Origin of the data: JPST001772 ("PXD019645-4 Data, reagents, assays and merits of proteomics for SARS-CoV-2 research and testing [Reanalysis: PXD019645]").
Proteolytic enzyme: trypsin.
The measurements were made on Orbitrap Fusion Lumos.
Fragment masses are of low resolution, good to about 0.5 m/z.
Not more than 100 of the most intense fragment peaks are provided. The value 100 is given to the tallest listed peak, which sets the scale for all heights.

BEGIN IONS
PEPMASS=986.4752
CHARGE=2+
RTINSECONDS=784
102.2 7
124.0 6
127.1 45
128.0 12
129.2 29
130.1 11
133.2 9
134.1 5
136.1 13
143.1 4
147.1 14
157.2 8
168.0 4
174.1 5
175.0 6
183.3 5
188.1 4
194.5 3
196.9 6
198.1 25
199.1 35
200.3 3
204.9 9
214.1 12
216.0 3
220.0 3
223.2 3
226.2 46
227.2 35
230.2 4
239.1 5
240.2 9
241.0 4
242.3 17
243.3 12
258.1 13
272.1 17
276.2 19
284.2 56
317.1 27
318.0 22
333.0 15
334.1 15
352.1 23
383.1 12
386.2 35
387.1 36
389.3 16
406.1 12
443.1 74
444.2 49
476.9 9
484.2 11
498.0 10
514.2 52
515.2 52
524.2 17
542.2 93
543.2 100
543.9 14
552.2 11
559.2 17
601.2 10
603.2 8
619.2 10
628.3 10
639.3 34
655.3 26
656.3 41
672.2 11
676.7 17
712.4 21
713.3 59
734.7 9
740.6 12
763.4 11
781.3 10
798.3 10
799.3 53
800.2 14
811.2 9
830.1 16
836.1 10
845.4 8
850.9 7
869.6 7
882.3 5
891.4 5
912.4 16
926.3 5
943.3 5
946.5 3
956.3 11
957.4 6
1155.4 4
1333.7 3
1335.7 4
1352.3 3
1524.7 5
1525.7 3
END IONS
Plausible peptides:
* ILGVGM[Oxidation]EEQSIC[Carbamidomethyl]SYLEK, 99%
Modifications: oxidation on M6 and carbamidomethylation on C12
Precursor error: +1.5 ppm
Matched intensity: 23%
Bonds covered: 10 of 16
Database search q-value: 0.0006
Measured neutral mass: 1970.936 Da
Annotated peaks: 284.2 b3; 799.3 y6; 199.1 a2; 639.3 y5; 129.2 y1-H2O; 276.2 y2; 559.2 a6; 389.3 y3; 912.4 y7; 800.2 y6+i; 147.1 y1; 258.1 y2-H2O; 136.1 Imm-Y; 383.1 b4; 552.2 y4; 956.3 b9-NH3; 781.3 y6-H2O; 845.4 b8; 957.4 b9-NH3+i; 1155.4 b11-H2O; 1333.7 b12